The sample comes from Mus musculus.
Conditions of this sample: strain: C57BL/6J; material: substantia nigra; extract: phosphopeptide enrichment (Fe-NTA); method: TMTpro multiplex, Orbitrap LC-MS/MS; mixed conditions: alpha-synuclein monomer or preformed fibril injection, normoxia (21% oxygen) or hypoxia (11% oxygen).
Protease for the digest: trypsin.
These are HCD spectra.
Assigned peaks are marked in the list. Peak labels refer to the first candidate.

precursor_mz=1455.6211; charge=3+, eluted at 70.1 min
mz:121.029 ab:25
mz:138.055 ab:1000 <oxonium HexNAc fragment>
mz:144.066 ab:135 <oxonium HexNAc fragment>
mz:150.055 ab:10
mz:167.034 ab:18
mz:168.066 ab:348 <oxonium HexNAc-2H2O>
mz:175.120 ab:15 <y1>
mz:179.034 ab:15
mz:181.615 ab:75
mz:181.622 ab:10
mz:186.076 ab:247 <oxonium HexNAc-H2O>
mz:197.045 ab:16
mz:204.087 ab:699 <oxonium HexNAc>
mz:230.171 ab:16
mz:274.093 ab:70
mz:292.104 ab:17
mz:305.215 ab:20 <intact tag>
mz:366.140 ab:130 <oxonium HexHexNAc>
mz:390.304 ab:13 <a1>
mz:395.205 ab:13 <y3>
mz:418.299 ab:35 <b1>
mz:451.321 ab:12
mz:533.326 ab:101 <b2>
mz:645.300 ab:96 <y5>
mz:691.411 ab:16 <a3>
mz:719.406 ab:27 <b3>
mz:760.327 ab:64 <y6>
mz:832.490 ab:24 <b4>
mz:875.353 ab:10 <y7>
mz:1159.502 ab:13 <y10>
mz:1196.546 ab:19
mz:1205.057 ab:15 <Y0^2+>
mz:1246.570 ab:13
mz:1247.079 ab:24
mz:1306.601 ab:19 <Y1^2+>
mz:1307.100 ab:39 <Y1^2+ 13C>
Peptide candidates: {"[TMTpro]-LDWLGNC[Carbamidomethyl]SGLNDDSYGYR, glycosylated (about 1956 Da of glycan, composition uncertain)": 0.90}
Measured neutral mass: 4363.841 Da